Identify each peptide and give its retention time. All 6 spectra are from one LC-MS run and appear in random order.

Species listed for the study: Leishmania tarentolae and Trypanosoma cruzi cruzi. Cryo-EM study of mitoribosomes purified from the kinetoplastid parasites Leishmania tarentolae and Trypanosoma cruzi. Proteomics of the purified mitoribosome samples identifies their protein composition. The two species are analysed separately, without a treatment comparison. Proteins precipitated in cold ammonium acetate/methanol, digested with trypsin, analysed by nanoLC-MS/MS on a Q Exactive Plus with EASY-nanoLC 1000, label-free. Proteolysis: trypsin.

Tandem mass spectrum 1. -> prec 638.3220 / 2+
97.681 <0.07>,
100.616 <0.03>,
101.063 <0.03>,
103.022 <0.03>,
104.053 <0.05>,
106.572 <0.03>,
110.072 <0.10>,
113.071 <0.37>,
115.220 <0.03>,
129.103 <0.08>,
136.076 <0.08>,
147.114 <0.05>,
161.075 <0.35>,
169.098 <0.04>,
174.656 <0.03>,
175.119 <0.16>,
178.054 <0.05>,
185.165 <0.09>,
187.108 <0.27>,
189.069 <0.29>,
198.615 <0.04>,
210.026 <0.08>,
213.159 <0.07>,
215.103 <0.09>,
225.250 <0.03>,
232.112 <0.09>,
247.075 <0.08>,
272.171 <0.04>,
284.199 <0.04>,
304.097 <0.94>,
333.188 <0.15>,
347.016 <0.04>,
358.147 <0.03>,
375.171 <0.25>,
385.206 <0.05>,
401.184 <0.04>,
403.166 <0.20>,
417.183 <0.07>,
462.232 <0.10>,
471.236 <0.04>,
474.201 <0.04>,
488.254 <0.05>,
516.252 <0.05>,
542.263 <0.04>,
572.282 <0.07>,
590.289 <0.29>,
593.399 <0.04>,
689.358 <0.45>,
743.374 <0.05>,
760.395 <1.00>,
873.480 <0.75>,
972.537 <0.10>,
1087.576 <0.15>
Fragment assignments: {"175.12": "y1 +R", "333.19": "y3 +GT", "462.23": "y4 +E", "590.29": "y5 +Q", "689.36": "y6 +V", "760.40": "y7 +A", "873.48": "y8 +L", "1087.58": "y10 +DV", "189.07": "b2 +GM", "304.10": "b3 +D", "403.17": "b4 +V", "516.25": "b5 +L", "572.28": "y5-18", "743.37": "y7-17", "161.08": "a2", "375.17": "a4", "488.25": "a5", "185.17": "internal VL-28", "187.11": "internal DV-28", "213.16": "internal VL", "215.10": "internal DV", "247.08": "internal MD", "284.20": "internal VLA", "104.05": "M immonium"}
Ranked matches:
* GMDVLAVQEGTR - 0.99
Eluted at 84.3 min

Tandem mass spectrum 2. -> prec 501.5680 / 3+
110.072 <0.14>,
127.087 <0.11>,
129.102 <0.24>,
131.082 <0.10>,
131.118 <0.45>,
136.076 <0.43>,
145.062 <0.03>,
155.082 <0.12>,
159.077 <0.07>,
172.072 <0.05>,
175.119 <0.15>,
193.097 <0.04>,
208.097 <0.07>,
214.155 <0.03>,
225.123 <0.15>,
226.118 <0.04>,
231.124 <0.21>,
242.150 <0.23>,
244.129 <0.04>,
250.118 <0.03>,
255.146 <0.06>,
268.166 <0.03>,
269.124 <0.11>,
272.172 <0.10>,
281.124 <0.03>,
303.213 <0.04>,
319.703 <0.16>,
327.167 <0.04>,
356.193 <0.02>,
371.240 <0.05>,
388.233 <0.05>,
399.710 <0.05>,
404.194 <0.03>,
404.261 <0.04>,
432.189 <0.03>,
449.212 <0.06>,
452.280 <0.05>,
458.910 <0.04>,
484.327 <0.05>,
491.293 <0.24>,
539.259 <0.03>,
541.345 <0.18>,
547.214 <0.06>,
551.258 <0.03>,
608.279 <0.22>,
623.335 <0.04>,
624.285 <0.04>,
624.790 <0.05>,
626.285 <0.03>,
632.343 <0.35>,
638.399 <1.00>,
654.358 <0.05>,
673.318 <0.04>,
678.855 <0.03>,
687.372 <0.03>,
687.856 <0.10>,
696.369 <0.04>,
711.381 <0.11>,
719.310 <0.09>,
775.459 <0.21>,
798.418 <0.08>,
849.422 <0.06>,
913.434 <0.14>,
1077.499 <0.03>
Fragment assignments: {"175.12": "y1 +R", "303.21": "y2 +K", "404.26": "y3 +T", "491.29": "y4 +S", "654.36": "y5 +Y", "711.38": "y6 +G", "356.19": "y6^2", "798.42": "y7 +S", "399.71": "y7^2", "913.43": "y8 +N[Deamidated]", "624.29": "y11^2 +GNY", "159.08": "b2 +TG", "131.08": "a2", "269.12": "internal PGN", "432.19": "internal PGNY", "547.21": "internal PGNYN[Deamidated]", "136.08": "Y immonium", "624.79": "y11^2 M+1"}
Ranked matches:
* TGPGNYN[Deamidated]SGYSTKR - 0.95
Eluted at 41.8 min

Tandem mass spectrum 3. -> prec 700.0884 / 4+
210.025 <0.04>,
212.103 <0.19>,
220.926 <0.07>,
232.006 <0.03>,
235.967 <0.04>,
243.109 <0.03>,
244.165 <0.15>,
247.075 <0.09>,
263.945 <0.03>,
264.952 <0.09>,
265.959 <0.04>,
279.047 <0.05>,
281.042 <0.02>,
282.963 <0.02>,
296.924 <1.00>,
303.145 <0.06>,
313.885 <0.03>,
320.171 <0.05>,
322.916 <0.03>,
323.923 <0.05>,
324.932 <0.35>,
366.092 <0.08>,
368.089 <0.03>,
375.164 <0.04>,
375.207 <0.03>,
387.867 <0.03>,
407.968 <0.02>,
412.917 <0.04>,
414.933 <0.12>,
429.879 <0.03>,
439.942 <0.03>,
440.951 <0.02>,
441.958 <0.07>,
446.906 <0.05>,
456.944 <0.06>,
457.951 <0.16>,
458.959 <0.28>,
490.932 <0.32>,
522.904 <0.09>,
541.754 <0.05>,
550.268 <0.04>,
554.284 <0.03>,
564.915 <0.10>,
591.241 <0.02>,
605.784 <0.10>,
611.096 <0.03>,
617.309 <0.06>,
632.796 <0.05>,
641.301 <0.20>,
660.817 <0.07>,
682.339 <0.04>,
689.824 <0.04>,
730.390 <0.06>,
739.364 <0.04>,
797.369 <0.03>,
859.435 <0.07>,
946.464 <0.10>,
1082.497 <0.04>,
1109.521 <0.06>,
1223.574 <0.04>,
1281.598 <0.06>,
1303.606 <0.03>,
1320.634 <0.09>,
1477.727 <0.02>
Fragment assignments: {"244.17": "y2 +PK", "375.21": "y3 +M", "617.31": "y5 +NQ", "730.39": "y6 +I", "859.44": "y7 +E", "946.46": "y8 +S", "1109.52": "y9 +Y", "1223.57": "y10 +N", "1320.63": "y11 +P", "660.82": "y11^2", "320.17": "b2 +YR", "554.28": "b4 +PH", "682.34": "b5 +Q", "797.37": "b6 +N[Deamidated]", "1082.50": "b9 +GID", "541.75": "b9^2", "605.78": "b10^2 +Q", "1281.60": "b11 +A", "641.30": "b11^2", "689.82": "b12^2 +P", "1477.73": "b13 +V", "739.36": "b13^2", "1303.61": "y11-17", "303.15": "b2-17", "632.80": "b11-17^2", "375.16": "internal PNY", "591.24": "internal PNYSE"}
Ranked matches:
* YRPHQN[Deamidated]GIDQAPVPNYSEINQMPK - 0.98
Eluted at 97.2 min

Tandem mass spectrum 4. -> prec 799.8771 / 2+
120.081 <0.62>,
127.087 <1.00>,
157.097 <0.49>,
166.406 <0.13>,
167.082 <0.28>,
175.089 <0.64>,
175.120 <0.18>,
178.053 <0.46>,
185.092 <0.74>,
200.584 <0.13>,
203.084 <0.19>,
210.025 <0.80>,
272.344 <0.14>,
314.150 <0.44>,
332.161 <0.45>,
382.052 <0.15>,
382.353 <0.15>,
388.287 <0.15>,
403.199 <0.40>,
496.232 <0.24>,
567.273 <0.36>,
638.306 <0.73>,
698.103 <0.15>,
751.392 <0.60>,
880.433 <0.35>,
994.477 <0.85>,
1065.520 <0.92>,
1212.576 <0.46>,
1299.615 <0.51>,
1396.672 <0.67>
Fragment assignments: {"175.12": "y1 +R", "496.23": "y4 +FAC", "567.27": "y5 +A", "638.31": "y6 +A", "751.39": "y7 +I", "880.43": "y8 +E", "994.48": "y9 +N", "1065.52": "y10 +A", "1212.58": "y11 +F", "1299.62": "y12 +S", "1396.67": "y13 +P", "203.08": "b2 +AM", "175.09": "a2", "157.10": "internal PS-28", "167.08": "internal PS-18", "185.09": "internal PS", "314.15": "internal PSF-18", "332.16": "internal PSF", "403.20": "internal PSFA", "120.08": "F immonium"}
Ranked matches:
* AMPSFANEIAAFACR - 0.99
Eluted at 137.4 min

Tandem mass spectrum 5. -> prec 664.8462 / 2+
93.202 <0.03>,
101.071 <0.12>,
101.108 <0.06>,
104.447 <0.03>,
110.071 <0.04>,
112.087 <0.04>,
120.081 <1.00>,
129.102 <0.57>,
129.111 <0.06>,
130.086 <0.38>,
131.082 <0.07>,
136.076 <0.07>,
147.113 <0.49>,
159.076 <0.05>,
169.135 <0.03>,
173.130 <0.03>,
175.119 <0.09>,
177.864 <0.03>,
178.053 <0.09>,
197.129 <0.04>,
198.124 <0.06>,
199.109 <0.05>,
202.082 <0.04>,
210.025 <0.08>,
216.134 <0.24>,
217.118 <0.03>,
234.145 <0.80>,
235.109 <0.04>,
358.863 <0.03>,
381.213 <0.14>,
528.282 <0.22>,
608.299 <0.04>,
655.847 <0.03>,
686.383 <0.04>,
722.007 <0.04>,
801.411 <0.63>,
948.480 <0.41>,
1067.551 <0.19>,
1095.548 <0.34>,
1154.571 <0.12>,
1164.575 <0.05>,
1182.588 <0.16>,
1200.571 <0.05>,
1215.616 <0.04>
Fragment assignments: {"147.11": "y1 +K", "234.15": "y2 +S", "381.21": "y3 +F", "528.28": "y4 +F", "608.30": "y10^2", "686.38": "b6", "801.41": "b7 +D", "948.48": "b8 +F", "1095.55": "b9 +F", "1182.59": "b10 +S", "129.10": "y1-18", "130.09": "y1-17", "216.13": "y2-18", "217.12": "y2-17", "1164.58": "b10-18", "173.13": "a2", "1067.55": "a9", "655.85": "precursor-18^2", "235.11": "internal FS", "101.11": "K immonium", "112.09": "R-17 immonium", "120.08": "F immonium"}
Ranked matches:
* LSVRTEDFFSK - 0.99
Eluted at 90.9 min

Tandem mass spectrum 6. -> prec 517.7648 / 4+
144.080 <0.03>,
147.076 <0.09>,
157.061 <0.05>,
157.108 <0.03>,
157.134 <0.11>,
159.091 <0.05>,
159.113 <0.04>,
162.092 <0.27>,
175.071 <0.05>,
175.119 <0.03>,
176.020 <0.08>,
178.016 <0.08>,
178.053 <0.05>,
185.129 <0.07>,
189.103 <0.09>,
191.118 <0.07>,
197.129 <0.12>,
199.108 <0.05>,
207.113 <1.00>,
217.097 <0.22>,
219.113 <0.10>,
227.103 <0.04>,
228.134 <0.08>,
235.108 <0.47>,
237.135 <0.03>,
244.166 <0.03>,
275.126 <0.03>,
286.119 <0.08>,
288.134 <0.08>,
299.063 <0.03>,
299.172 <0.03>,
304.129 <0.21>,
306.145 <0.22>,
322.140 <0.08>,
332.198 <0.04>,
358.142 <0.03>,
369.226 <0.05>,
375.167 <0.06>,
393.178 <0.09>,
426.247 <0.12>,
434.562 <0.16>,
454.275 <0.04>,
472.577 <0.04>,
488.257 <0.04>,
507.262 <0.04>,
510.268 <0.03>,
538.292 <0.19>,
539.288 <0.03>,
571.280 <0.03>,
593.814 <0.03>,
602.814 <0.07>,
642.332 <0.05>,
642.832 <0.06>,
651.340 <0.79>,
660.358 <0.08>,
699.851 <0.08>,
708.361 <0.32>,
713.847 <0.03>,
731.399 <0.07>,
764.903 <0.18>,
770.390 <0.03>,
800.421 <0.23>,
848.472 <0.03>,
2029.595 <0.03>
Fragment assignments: {"175.12": "y1 +R", "369.23": "y3 +PP", "426.25": "y4 +G", "660.36": "y6 +PH", "731.40": "y7 +A", "538.29": "y10^2 +TSR", "602.81": "y11^2 +E", "651.34": "y12^2 +P", "434.56": "y12^3", "708.36": "y13^2 +N", "472.58": "y13^3", "764.90": "y14^2 +L", "510.27": "y14^3", "800.42": "y15^2 +A", "235.11": "b2 +FS", "322.14": "b3 +S", "157.11": "y1-18", "593.81": "y11-18^2", "642.33": "y12-18^2", "642.83": "y12-17^2", "699.85": "y13-17^2", "217.10": "b2-18", "304.13": "b3-18", "207.11": "a2", "147.08": "internal SS-28", "157.06": "internal SS-18", "157.13": "internal AL-28", "175.07": "internal SS", "185.13": "internal AL", "191.12": "internal FA-28", "199.11": "internal PE-28", "219.11": "internal FA", "227.10": "internal PE", "228.13": "internal LN", "288.13": "internal SFA-18", "299.17": "internal ALN", "306.15": "internal SFA", "332.20": "internal FAL", "393.18": "internal SSFA", "571.28": "internal PETSR"}
Ranked matches:
* FSSFALNPETSRAPHGPPR - 0.99
Eluted at 80.2 min